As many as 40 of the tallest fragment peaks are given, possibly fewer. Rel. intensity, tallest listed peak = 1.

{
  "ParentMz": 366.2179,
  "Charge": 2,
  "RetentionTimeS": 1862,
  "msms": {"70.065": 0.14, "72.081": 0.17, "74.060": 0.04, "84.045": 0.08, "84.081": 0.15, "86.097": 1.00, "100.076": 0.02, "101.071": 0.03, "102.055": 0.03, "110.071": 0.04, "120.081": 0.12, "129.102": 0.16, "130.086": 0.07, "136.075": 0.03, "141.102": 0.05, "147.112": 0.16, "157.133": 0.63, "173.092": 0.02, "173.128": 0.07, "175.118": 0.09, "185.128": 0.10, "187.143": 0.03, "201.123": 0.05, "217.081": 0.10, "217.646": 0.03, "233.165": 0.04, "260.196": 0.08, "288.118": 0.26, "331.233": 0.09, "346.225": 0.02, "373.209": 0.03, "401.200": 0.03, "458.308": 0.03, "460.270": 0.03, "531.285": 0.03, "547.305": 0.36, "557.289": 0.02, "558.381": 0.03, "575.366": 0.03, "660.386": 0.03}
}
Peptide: ALSEALK (near certain)
Modified residues: none | Precursor error: -1.7 ppm | Explained intensity: 77% | Bonds covered: 6 of 6 | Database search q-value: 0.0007 | Neutral mass: 730.421 Da
Peaks accounted for: 147.11: y1, 260.20: y2, 331.23: y3, 460.27: y4, 547.31: y5, 660.39: y6, 185.13: b2, 401.20: b4, 129.10: y1-H2O, 130.09: y1-NH3, 157.13: a2, 373.21: a4, 173.13: internal LS-CO, 201.12: internal LS, 217.08: internal SE, 288.12: internal SEA, 84.05: Imm-E-H2O, 84.08: Imm-K-NH3, 86.10: Imm-L/I, 102.06: Imm-E

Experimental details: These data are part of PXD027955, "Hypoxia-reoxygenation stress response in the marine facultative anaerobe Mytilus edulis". Sample source (organism): Mytilus edulis. Sample conditions: material: digestive gland mitochondria; extract: phosphoprotein enrichment; treatment: normoxic control. The proteins had been digested by trypsin. Source instrument: Q Exactive.